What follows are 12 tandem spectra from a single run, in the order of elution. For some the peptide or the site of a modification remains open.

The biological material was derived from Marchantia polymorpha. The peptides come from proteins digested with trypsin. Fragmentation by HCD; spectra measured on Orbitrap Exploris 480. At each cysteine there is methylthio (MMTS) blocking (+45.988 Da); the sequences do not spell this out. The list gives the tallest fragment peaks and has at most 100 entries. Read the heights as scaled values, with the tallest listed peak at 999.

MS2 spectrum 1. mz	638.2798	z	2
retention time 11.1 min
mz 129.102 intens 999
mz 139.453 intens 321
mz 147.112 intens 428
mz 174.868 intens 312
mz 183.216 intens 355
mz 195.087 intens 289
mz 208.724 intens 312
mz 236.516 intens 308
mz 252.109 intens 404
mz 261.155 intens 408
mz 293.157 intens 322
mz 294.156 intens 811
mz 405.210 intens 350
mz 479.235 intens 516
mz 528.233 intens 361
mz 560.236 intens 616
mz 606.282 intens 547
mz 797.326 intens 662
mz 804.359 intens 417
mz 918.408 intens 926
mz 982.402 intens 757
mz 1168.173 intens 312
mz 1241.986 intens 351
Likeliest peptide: VGHNAMGGM(ox)GSNK [55%] / VGHNAM(ox)GGMGSNK [35%]
The doubt is over which residue is modified.
From protein: non-specific serine/threonine protein kinase (AXG93_4170s1090, A0A176VL24)
Taxon: Marchantia polymorpha
Measured neutral mass: 1274.545 Da
Peak assignments under the best match:
129.102	a2
147.112	y1
195.087	int. GH
252.109	int. HN
261.155	y2
294.156	b3
405.210	y4
479.235	b5
528.233	y11-CH4SO^2
560.236	y11^2
606.282	parent-CH4SO^2
797.326	y8
804.359	y9-CH4SO
918.408	y10-CH4SO
982.402	y10

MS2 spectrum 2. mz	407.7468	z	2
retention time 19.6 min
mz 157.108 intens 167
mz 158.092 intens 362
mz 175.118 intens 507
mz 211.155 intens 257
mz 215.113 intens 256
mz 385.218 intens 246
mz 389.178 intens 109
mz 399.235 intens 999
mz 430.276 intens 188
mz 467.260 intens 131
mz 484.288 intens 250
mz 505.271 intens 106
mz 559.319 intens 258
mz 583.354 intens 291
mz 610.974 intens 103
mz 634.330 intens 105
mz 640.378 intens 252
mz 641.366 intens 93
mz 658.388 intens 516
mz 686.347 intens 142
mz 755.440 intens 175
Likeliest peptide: RVEVVGR [98%]
Molecular formula: C34H63N13O10
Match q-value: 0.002
From protein: Eukaryotic translation initiation factor 3 subunit E (AXG93_3960s1480, A0A176VI58)
Taxon: Marchantia polymorpha
Measured neutral mass: 813.479 Da
Peak assignments:
157.108	y1-H2O
158.092	y1-NH3
175.118	y1
215.113	y2-NH3
385.218	b3
399.235	parent-NH3^2
430.276	y4
467.260	b4-NH3
484.288	b4
559.319	y5
583.354	b5
640.378	b6
641.366	y6-NH3
658.388	y6

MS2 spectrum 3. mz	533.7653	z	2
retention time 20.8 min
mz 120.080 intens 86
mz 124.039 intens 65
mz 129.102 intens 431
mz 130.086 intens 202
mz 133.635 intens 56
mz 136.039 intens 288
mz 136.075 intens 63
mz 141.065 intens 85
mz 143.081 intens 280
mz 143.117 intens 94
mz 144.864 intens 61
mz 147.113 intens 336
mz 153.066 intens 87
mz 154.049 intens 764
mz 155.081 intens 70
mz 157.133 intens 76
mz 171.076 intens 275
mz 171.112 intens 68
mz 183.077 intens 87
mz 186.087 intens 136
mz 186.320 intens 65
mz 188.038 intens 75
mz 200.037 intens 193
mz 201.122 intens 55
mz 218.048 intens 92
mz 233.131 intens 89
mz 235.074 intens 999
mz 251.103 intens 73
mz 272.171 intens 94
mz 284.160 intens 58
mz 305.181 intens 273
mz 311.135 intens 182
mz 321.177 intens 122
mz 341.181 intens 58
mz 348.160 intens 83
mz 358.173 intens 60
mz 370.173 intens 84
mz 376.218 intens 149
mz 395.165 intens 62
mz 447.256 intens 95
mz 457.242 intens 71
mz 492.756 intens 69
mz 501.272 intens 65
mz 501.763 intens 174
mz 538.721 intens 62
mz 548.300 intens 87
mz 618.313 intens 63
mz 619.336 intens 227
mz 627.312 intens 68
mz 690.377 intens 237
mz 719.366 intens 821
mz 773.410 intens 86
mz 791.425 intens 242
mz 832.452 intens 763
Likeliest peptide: SM(ox)LGQSAASAK [75%] / something unlisted [25%]
Measured neutral mass: 1065.516 Da
Peak assignments:
129.102	y1-H2O
130.086	y1-NH3
147.113	y1
171.076	b2-CH4SO
201.122	y2-NH3
235.074	b2
284.160	b3-CH4SO
305.181	y3
341.181	b4-CH4SO
348.160	b3
358.173	int. QSAA
376.218	y4
447.256	y5
501.763	parent-CH4SO^2
627.312	b7-CH4SO
719.366	y8
832.452	y9

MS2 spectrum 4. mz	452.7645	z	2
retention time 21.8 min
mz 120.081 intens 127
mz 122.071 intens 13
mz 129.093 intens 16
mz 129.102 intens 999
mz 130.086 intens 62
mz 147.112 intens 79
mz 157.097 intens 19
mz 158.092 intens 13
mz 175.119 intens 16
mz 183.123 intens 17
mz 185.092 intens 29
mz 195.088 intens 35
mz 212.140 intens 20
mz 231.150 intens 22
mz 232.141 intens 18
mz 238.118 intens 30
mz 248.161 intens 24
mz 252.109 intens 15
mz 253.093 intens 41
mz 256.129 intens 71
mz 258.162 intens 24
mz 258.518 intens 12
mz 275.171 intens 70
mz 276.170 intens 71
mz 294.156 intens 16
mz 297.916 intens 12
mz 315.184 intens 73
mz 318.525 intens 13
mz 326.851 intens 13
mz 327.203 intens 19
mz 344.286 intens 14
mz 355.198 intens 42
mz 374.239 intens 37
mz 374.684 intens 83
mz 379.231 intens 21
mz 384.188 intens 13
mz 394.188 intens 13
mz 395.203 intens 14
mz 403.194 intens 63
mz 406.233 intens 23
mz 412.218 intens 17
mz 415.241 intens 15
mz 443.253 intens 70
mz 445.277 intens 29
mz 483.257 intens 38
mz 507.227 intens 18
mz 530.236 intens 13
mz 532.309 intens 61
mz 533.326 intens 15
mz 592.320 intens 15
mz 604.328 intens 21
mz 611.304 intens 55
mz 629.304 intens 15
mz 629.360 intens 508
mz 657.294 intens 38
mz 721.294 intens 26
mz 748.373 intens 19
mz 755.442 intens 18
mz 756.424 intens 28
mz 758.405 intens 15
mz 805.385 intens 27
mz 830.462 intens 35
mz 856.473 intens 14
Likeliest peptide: FKPSAVGAK [98%]
Molecular formula: C42H69N11O11
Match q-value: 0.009
From protein: Uncharacterized protein (AXG93_509s1020, A0A679DY22)
Taxon: Marchantia polymorpha
Measured neutral mass: 903.514 Da
Peak assignments:
120.081	imm(F)
129.102	y1-H2O
130.086	y1-NH3
147.112	y1
238.118	int. PSA-H2O
256.129	int. PSA
258.162	b2-H2O
275.171	y3
276.170	b2
315.184	y7^2
355.198	int. PSAV
374.239	y4
379.231	y8^2
412.218	int. PSAVG
445.277	y5
483.257	int. PSAVGA
532.309	y6
629.360	y7

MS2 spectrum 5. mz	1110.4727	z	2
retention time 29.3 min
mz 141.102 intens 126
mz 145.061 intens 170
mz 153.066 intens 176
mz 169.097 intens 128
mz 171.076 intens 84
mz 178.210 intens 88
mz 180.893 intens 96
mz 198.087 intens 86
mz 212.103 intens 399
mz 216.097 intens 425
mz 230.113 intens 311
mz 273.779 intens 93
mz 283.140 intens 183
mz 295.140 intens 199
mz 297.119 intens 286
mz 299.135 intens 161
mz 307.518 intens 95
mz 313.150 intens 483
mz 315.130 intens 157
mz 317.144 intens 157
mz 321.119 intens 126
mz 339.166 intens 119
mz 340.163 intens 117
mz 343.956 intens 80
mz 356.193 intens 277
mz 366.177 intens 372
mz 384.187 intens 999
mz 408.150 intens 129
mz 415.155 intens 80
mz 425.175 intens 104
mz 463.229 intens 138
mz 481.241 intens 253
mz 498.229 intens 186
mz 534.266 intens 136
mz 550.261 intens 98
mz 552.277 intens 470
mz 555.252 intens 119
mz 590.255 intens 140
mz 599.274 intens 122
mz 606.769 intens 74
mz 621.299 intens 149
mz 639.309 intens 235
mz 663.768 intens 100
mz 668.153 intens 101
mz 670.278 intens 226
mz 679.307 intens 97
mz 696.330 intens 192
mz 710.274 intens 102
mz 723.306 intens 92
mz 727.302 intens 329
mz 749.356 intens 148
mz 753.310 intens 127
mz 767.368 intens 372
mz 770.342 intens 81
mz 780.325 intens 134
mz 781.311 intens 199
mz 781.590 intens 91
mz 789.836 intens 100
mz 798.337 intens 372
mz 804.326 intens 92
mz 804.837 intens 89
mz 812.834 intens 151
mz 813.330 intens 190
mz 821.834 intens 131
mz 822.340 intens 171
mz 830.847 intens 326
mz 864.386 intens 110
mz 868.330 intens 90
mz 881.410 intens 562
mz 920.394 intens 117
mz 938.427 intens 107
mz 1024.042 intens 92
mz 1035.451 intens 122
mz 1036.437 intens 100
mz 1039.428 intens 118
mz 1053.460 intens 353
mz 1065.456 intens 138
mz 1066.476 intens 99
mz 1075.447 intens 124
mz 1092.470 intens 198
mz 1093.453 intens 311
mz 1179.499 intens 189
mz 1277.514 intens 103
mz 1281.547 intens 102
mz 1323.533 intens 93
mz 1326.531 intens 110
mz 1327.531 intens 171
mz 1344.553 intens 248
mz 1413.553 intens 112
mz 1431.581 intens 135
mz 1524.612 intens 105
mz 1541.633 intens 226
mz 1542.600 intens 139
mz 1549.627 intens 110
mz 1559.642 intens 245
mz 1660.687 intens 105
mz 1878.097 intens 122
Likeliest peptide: no peptide assigned
Measured neutral mass: 2218.931 Da

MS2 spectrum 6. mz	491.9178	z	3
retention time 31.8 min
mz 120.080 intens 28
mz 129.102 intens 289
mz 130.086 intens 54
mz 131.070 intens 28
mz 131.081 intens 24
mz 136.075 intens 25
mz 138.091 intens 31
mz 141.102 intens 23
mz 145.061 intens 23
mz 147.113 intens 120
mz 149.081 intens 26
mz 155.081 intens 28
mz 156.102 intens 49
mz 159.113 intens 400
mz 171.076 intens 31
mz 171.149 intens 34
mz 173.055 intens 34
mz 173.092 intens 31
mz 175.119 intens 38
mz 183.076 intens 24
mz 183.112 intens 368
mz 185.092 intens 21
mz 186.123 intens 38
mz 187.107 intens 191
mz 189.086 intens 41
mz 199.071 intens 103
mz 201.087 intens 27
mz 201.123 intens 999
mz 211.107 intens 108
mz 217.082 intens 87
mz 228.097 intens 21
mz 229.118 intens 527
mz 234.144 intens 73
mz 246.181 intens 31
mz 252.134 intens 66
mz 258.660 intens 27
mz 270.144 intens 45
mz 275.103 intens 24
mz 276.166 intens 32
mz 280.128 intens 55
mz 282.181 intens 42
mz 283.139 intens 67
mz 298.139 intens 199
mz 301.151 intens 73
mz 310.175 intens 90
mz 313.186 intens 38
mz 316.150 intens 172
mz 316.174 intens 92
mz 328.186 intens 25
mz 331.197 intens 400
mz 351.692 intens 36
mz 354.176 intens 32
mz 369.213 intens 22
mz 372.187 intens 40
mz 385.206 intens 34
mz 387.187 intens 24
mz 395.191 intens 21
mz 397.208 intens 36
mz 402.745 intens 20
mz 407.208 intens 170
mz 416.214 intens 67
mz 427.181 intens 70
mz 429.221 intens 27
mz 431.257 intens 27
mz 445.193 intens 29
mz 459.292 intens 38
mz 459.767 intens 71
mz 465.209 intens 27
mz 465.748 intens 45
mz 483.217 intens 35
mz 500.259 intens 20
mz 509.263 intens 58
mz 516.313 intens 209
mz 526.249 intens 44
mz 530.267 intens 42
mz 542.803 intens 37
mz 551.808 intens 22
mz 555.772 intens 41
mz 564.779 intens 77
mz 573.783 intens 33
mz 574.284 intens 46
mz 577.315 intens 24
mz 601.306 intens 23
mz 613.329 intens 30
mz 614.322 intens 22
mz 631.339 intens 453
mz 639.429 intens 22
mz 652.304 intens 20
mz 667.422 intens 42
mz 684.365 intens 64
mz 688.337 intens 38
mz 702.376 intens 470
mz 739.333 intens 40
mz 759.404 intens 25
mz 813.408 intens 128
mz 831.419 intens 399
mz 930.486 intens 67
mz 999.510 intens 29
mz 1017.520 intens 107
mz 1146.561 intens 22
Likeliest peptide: no peptide assigned
Measured neutral mass: 1472.732 Da

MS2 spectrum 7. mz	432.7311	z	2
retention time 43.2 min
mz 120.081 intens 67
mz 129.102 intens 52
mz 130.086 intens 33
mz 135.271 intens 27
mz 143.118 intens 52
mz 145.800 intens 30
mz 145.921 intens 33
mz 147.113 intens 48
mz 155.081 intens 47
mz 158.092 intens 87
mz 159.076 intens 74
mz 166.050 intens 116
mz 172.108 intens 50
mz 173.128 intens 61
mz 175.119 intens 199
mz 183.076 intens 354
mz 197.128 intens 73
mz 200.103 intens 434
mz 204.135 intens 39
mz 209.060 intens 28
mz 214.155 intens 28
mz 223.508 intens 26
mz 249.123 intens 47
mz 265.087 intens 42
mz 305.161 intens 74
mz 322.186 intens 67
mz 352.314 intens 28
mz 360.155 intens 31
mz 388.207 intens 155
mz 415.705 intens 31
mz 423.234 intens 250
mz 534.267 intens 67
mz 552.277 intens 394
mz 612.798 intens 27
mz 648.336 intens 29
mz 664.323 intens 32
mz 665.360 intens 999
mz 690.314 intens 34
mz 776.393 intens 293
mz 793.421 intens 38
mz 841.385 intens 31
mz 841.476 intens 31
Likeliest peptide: AQIETFR [98%]
Molecular formula: C38H61N11O12
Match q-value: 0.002
From protein: non-specific serine/threonine protein kinase (AXG93_3444s1000, A0A176VZE2)
Taxon: Marchantia polymorpha
Measured neutral mass: 863.448 Da
Peak assignments:
120.081	imm(F)
158.092	y1-NH3
172.108	a2
175.119	y1
183.076	b2-NH3
200.103	b2
249.123	int. TF
305.161	y2-NH3
322.186	y2
388.207	y6-H2O^2
423.234	y3
534.267	y4-H2O
552.277	y4
648.336	y5-NH3
665.360	y5
776.393	y6-NH3
793.421	y6

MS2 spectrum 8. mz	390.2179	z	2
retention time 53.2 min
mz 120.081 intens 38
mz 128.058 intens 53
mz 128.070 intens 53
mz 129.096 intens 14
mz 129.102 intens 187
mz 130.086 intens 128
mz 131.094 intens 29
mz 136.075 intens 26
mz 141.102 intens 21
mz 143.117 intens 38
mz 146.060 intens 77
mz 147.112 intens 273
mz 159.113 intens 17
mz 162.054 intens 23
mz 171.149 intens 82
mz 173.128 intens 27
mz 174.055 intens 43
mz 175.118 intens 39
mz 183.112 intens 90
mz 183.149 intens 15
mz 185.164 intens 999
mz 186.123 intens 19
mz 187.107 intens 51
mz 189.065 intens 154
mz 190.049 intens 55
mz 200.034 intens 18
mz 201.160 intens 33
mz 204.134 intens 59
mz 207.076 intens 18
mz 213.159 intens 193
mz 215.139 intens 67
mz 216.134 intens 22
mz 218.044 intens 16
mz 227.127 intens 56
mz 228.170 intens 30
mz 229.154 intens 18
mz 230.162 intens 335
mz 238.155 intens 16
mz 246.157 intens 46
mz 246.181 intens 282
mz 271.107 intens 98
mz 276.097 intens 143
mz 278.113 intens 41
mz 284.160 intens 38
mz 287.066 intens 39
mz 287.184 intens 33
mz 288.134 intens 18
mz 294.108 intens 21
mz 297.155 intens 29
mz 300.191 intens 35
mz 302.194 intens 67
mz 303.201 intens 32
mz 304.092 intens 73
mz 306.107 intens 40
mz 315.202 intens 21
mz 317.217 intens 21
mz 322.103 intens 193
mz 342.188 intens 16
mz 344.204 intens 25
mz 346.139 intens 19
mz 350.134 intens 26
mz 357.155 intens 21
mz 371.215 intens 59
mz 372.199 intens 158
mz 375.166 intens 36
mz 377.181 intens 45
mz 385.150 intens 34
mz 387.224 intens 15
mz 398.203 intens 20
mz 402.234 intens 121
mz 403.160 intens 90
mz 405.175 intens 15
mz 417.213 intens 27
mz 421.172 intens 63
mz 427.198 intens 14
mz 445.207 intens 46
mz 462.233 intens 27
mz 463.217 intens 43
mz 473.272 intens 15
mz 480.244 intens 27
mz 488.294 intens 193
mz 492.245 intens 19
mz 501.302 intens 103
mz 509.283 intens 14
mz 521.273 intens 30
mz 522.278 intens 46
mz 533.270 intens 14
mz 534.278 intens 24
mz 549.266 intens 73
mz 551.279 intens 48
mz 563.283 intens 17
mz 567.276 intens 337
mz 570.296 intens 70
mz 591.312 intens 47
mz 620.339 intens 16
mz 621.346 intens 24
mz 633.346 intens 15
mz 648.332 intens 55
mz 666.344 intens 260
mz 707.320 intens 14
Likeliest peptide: LSDFLGK [40%] / something unlisted [60%]
Measured neutral mass: 778.421 Da
Peak assignments:
120.081	imm(F)
129.102	y1-H2O
130.086	y1-NH3
147.112	y1
173.128	a2
183.112	b2-H2O
186.123	y2-H2O
187.107	y2-NH3
204.134	y2
300.191	y3-NH3
317.217	y3
445.207	b4-H2O
463.217	b4
648.332	y6-H2O
666.344	y6

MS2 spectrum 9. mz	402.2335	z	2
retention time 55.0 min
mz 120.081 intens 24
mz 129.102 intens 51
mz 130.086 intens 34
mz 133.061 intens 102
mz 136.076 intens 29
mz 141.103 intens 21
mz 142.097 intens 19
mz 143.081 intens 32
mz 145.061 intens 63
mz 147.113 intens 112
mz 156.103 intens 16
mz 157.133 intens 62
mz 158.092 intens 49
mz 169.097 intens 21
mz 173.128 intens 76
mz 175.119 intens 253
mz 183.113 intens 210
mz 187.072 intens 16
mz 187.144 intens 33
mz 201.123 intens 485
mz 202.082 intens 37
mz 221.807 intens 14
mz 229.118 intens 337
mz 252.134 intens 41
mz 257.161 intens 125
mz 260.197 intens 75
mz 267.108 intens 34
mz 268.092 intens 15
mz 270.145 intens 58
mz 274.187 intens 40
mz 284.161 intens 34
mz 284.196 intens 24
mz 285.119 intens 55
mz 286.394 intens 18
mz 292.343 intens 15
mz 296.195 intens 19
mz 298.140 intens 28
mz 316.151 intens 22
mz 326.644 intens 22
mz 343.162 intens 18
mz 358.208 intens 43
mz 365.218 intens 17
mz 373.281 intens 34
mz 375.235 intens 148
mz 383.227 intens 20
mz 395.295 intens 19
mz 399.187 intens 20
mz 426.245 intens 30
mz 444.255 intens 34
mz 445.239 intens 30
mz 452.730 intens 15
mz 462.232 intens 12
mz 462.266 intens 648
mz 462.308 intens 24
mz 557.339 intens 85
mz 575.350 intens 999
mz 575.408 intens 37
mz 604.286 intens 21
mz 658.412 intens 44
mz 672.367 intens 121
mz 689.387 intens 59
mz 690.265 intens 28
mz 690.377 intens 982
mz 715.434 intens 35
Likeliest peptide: LDLSTVR [98%]
Molecular formula: C34H62N10O12
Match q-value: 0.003
From protein: START domain-containing protein (AXG93_1962s1640, A0A176WDW0)
Taxon: Marchantia polymorpha
Measured neutral mass: 802.452 Da
Peak assignments:
158.092	y1-NH3
175.119	y1
201.123	a2
229.118	b2
257.161	y2-NH3
274.187	y2
298.140	int. DLS-H2O
316.151	int. DLS
358.208	y3-NH3
375.235	y3
444.255	y4-H2O
445.239	y4-NH3
462.266	y4
557.339	y5-H2O
575.350	y5
672.367	y6-H2O
690.377	y6

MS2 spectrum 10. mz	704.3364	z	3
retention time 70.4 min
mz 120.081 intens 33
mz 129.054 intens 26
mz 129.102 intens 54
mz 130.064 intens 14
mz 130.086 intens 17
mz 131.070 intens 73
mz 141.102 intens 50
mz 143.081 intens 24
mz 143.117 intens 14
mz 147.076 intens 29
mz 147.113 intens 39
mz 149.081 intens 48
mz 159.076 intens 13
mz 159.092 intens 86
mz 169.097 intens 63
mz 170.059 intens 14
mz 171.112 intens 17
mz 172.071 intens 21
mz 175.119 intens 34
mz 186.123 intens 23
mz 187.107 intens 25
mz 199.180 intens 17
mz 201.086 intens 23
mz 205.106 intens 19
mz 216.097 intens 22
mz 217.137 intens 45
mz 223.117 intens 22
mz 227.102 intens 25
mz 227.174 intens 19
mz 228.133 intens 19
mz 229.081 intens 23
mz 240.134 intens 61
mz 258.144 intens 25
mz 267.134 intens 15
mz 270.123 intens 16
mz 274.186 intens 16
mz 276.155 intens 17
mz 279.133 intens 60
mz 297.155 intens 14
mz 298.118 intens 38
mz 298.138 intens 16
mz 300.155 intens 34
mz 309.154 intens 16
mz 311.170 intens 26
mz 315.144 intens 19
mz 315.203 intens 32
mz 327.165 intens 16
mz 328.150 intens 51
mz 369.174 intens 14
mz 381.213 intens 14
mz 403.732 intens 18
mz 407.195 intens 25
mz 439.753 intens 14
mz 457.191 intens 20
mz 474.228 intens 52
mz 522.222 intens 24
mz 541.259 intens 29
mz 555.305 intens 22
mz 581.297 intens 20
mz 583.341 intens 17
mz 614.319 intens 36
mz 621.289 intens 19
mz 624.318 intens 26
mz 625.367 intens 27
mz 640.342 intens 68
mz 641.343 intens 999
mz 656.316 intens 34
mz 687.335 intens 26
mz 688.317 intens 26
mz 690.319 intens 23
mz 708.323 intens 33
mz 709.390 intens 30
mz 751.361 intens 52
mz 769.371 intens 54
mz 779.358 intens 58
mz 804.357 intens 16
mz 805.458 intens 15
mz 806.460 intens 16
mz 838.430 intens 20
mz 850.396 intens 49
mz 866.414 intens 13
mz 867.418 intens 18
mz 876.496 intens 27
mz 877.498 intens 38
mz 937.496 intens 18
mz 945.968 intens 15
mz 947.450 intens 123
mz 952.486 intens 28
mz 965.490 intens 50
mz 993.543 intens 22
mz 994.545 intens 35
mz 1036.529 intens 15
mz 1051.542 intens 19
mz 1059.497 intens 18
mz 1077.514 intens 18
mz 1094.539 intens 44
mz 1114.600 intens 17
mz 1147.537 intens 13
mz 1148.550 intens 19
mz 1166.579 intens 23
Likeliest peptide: not identified
Measured neutral mass: 2109.987 Da

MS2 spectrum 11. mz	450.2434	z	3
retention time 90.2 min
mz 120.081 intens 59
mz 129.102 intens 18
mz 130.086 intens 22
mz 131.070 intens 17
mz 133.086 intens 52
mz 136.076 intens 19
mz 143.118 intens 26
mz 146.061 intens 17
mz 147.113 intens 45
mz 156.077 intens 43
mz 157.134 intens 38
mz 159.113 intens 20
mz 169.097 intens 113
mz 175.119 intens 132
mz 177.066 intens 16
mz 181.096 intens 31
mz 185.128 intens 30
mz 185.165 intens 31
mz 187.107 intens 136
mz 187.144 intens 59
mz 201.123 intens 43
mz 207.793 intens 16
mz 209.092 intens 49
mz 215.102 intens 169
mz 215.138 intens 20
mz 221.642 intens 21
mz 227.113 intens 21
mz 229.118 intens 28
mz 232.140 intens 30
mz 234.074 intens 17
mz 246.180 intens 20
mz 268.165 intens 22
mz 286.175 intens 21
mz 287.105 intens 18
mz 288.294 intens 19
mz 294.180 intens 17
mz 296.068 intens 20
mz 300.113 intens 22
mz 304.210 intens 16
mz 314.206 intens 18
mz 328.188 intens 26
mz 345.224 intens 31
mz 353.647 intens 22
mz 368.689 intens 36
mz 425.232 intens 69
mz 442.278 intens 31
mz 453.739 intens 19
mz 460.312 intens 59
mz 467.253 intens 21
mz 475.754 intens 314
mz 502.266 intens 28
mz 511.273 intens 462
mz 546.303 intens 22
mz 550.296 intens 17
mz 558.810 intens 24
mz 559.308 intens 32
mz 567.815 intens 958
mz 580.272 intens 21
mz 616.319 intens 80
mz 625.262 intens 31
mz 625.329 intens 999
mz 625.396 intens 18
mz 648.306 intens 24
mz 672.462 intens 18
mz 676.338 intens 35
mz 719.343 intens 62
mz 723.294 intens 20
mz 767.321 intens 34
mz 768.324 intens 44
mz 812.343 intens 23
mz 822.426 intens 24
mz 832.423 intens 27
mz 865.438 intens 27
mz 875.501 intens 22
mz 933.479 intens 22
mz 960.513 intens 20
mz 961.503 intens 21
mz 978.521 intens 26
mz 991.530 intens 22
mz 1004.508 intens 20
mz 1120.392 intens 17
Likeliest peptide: unknown
Measured neutral mass: 1347.708 Da

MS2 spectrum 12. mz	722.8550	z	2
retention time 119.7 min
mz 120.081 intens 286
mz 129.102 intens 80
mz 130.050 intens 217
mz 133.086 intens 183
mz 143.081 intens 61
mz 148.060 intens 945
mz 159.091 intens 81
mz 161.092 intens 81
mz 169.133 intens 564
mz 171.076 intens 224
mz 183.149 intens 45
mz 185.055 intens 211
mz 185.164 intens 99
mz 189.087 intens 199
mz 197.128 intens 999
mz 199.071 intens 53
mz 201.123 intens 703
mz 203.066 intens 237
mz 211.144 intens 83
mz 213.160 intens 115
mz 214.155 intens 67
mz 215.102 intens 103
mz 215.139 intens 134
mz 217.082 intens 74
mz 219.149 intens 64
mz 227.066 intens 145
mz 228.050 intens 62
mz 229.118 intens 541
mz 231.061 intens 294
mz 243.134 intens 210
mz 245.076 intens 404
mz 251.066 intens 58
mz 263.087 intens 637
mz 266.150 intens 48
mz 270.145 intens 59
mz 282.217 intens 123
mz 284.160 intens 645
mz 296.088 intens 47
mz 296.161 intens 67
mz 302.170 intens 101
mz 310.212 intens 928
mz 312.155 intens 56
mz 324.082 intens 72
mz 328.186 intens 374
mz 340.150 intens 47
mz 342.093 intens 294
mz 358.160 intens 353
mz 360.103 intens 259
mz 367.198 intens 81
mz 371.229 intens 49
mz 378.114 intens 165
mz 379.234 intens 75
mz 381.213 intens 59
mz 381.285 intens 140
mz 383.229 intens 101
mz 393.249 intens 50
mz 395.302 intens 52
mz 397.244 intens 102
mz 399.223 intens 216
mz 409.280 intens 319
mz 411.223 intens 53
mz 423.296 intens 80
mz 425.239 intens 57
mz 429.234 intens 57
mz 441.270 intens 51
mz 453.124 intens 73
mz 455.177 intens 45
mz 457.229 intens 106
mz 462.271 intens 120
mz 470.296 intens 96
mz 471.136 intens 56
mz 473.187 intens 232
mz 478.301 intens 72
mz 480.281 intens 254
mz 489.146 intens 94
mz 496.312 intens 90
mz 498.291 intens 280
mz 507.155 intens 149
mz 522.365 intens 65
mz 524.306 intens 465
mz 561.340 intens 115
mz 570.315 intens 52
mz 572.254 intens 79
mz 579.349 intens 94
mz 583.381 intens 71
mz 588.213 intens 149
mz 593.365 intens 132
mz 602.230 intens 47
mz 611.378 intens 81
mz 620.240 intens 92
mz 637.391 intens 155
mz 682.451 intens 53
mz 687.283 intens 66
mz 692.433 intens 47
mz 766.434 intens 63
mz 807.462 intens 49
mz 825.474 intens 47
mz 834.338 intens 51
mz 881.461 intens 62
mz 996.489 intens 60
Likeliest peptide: STLPVIVDLEDDE [99%]
Molecular formula: C62H101N13O26
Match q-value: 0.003
From protein: Uncharacterized protein (AXG93_1823s1020, A0A176VWK6)
Taxon: Marchantia polymorpha
Measured neutral mass: 1443.695 Da
Peak assignments:
130.050	y1-H2O
148.060	y1
161.092	a2
171.076	b2-H2O
189.087	b2
245.076	y2-H2O
263.087	y2
284.160	b3-H2O
302.170	b3
310.212	int. LPV
328.186	int. IVD
340.150	int. DLE-H2O
358.160	int. DLE
360.103	y3-H2O
371.229	a4
378.114	y3
381.213	b4-H2O
399.223	b4
409.280	int. PVIV
423.296	int. LPVI
441.270	int. IVDL
457.229	int. VDLE
470.296	a5
473.187	int. DLED
480.281	b5-H2O
489.146	y4-H2O
498.291	b5
507.155	y4
524.306	int. PVIVD
583.381	a6
593.365	b6-H2O
602.230	y5-H2O
611.378	b6
620.240	y5
637.391	int. PVIVDL
692.433	b7-H2O
807.462	b8-H2O
825.474	b8
834.338	y7